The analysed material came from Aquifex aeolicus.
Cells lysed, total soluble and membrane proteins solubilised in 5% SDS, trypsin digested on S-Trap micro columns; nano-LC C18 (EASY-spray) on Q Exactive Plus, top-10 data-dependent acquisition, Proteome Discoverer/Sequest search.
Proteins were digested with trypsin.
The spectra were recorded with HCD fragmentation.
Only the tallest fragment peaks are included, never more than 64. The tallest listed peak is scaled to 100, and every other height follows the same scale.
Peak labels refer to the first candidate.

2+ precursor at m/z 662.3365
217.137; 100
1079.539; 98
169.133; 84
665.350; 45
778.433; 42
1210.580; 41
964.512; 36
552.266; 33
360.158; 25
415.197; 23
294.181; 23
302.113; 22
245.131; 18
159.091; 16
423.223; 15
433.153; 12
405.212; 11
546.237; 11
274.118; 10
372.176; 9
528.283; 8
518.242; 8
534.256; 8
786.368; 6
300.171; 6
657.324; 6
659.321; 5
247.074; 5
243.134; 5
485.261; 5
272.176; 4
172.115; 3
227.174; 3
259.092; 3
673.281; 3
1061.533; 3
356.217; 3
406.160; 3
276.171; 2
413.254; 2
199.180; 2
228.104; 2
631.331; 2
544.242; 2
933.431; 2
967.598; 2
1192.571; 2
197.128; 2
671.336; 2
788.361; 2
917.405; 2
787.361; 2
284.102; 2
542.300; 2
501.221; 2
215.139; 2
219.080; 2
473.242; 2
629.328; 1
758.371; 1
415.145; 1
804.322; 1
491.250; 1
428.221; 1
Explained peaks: y2 +FK at 294.181 | y3 +E at 423.223 | y4 +E at 552.266 | y5 +I at 665.350 | y6 +L at 778.433 | y7 +W at 964.512 | y8 +D at 1079.539 | y9 +M at 1210.580 | b2 +IM at 245.131 | b3 +D at 360.158 | b4 +W at 546.237 | b5 +L at 659.321 | y2-H2O at 276.171 | y3-H2O at 405.212 | y4-H2O at 534.256 | y8-H2O at 1061.533 | y9-H2O at 1192.571 | a2 at 217.137 | a4 at 518.242 | a5 at 631.331 | int(LI-CO) at 199.180 | int(IE-CO) at 215.139 | int(MD-CO) at 219.080 | int(LI) at 227.174 | int(IE) at 243.134 | int(MD) at 247.074 | int(EE) at 259.092 | int(WL-CO) at 272.176 | int(DW-CO) at 274.118 | int(WL) at 300.171 | int(DW) at 302.113 | int(LIE) at 356.217 | int(IEE) at 372.176 | int(EEF) at 406.160 | int(WLI) at 413.254 | int(DWL) at 415.197 | int(MDW) at 433.153 | int(LIEE) at 485.261 | int(DWLI) at 528.283 | int(WLIE) at 542.300 | Imm-W at 159.091
Proposed peptides:
1. IMDWLIEEFK - 99%
Mods: none
Precursor error: +0.3 ppm
Share of listed intensity explained: 83%
Bonds covered: 8 of 9
Source protein: Chaperone protein DnaK (dnaK, O67118)
Taxon: Aquifex aeolicus
Neutral mass: 1322.658 Da